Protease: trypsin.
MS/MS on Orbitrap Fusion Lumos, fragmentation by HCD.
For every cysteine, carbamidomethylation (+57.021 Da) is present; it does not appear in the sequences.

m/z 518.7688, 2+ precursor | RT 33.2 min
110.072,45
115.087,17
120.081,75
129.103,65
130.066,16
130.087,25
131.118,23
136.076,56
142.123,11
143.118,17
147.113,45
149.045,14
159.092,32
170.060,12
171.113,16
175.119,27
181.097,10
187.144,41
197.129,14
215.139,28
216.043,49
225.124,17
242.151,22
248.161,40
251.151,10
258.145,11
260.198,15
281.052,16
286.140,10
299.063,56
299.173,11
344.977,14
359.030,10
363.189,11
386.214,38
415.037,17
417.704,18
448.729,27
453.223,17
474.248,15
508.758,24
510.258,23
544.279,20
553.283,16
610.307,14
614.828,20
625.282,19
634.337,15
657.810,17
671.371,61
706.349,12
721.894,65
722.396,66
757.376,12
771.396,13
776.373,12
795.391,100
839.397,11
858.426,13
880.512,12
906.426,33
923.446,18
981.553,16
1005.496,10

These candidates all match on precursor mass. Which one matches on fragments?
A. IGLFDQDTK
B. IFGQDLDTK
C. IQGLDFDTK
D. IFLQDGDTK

Candidate C. Match counts for b and y ions: 5 for A, 5 for B, 9 for C and 5 for D.

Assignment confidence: confident
Peak identities: 147.113 (y1 +K), 248.161 (y2 +T), 363.189 (y3 +D), 510.258 (y4 +F), 625.282 (y5 +D), 795.391 (y7 +GL), 923.446 (y8 +Q), 242.151 (b2 +IQ), 299.173 (b3 +G), 129.103 (y1-H2O), 130.087 (y1-NH3), 906.426 (y8-NH3), 453.223 (y8-H2O^2+), 225.124 (b2-NH3), 286.140 (internal-GLD), 120.081 (imm. F)